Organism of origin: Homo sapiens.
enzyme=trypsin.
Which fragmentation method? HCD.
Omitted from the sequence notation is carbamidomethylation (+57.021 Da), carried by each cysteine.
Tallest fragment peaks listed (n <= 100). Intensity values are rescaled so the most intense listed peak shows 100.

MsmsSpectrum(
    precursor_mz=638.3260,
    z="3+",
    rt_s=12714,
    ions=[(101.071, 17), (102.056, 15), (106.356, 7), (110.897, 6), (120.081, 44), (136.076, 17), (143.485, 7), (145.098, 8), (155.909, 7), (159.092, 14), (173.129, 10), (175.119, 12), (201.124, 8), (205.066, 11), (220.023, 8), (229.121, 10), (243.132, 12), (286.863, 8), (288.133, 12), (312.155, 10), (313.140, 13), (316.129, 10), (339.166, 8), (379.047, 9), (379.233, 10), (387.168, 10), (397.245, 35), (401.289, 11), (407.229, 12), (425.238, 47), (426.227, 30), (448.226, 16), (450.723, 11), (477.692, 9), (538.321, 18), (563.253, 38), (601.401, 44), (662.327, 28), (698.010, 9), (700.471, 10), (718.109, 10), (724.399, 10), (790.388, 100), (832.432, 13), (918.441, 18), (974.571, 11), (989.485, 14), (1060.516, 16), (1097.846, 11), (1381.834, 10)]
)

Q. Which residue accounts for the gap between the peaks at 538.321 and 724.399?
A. A difference of 186.078 is observed; it matches tryptophan (W), residue mass 186.079.

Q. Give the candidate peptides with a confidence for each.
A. [Gln->pyro-Glu]-QLSLLWEAAQGAVDSWR
Estimated confidence: 0.99

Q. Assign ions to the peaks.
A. immonium Q 101.071 | immonium E 102.056 | immonium W 159.092 | internal LS-CO 173.129 | y1 175.119 | internal LS 201.124 | internal WE-CO 288.133 | b3 312.155 | internal WE 316.129 | internal WEA 387.168 | a4 397.245 | b4-H2O 407.229 | b4 425.238 | y3 448.226 | y8-H2O(2+) 450.723 | b5 538.321 | y4 563.253 | y5 662.327 | b6 724.399 | y7 790.388 | y8 918.441 | y9 989.485 | y10 1060.516

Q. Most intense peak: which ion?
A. The peak at m/z 790.388 is y7: the last 7 residues (GAVDSWR), charge 1+.

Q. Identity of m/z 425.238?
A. The annotation at m/z 425.238 is b4, which stands for the first 4 residues (QLSL), charge 1+.